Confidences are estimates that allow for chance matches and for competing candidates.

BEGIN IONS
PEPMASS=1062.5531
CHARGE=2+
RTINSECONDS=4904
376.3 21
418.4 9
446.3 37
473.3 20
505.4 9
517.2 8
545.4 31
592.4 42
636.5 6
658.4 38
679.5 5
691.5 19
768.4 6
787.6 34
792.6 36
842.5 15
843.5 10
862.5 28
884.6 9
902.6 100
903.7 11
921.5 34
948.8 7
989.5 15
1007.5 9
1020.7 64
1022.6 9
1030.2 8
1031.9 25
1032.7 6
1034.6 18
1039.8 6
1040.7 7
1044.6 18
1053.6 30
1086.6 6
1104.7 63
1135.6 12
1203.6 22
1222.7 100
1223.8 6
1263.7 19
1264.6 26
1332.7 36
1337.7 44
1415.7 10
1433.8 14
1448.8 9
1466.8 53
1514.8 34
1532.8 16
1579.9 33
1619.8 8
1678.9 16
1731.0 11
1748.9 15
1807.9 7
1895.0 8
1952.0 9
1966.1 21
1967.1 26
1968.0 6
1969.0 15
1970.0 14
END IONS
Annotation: 376.3 = y1; 418.4 = a2; 446.3 = b2; 505.4 = y2; 545.4 = b3; 592.4 = y3; 658.4 = b4; 691.5 = y4; 787.6 = b5; 792.6 = y5; 884.6 = b6-H2O; 902.6 = b6; 903.7 = b6 iso1; 921.5 = y6; 989.5 = b7; 1020.7 = y7; 1053.6 = parent-H2O 2+; 1086.6 = b8-H2O; 1104.7 = b8; 1135.6 = y8; 1203.6 = b9; 1222.7 = y9; 1223.8 = y9 iso1; 1332.7 = b10; 1337.7 = y10; 1415.7 = b11-H2O; 1433.8 = b11; 1448.8 = y11-H2O; 1466.8 = y11; 1514.8 = b12-H2O; 1532.8 = b12; 1579.9 = y12; 1619.8 = b13; 1678.9 = y13; 1731.0 = b14-H2O; 1748.9 = b14; 1807.9 = y14
Candidate sequences:
1. (tmt)-SEVIEDSDVETVSEK(tmt) (prob. 99%)
Explained intensity: 75% | Neutral mass: 2123.092 Da | Stretches of unproven order: none

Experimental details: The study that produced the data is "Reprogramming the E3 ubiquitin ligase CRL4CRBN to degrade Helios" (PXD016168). Source species: Homo sapiens. Sample conditions: run type: fraction series; strain: Jurkat; material: cells; health: T-cell acute lymphoblastic leukemia cell line; time: 4 hours; tmt channels: vehicle (DMSO) x3, ALV1 1 µM, ALV2 1 µM; fraction: 21. Proteolytic enzyme: trypsin. Fragment spectra were generated by CID and measured on Orbitrap Fusion Lumos. Fragment masses are of low resolution, good to about 0.5 m/z.